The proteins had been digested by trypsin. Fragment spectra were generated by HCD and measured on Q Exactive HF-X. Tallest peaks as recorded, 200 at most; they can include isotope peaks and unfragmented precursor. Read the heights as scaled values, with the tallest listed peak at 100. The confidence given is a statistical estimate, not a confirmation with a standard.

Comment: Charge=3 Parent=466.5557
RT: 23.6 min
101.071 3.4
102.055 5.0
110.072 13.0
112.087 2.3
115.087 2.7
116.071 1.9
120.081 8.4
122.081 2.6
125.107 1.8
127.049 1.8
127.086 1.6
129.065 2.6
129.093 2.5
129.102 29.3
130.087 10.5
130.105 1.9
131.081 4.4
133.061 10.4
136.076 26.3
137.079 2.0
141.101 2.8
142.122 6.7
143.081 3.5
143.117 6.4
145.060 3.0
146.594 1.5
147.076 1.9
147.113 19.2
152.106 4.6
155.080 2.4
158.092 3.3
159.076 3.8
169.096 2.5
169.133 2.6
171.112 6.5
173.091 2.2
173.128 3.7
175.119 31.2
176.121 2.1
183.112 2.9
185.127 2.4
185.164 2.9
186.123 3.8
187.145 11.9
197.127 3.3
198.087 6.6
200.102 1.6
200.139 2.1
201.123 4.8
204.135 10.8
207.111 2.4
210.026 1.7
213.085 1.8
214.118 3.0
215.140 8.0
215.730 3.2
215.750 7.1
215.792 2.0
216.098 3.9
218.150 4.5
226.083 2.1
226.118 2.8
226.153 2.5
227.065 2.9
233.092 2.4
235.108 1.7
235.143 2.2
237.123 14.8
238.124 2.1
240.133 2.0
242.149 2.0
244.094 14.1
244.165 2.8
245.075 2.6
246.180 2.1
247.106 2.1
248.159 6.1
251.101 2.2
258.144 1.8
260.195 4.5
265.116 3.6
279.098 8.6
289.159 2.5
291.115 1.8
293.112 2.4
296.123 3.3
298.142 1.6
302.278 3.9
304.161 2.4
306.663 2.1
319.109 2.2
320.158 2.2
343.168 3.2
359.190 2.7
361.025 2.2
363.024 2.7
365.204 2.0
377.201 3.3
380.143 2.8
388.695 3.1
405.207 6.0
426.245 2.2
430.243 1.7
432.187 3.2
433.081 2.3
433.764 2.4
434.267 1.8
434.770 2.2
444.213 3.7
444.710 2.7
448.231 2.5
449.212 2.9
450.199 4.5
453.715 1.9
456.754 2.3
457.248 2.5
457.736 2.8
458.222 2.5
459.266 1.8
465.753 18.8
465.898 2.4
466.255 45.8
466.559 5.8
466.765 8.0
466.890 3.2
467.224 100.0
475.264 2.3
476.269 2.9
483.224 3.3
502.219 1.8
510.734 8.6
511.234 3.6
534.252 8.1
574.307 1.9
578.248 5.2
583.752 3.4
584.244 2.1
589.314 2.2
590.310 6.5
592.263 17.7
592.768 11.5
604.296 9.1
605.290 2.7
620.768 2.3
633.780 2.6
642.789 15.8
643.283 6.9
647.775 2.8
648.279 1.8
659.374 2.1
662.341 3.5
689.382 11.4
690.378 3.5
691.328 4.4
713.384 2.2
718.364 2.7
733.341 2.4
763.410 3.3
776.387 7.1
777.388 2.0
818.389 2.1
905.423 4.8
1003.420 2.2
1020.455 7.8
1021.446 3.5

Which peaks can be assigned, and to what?
y1 (175.119), y2 (304.161), y3 (405.207), y4 (534.252), y5 (662.341), y6 (776.387), y6²⁺ (388.695), y7 (905.423), y8 (1020.455), y8²⁺ (510.734), y9²⁺ (592.263), y10²⁺ (642.789), b2 (215.140), y1-NH3 (158.092), y7-H2O²⁺ (444.213), y8-NH3 (1003.420), y8-NH3²⁺ (502.219), y9-NH3²⁺ (583.752), y10-H2O²⁺ (633.780), b2-H2O (197.127), a2 (187.145), int KET (359.190), int TYD (380.143), Imm-E (102.055), Imm-R-NH3 (112.087), Imm-Y (136.076), Imm-Y iso1 (137.079), y1 iso1 (176.121), y8²⁺ iso1 (511.234), y9²⁺ iso1 (592.768), y6 iso1 (777.388)

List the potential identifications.
LTYDENKETER
Estimated probability: 0.99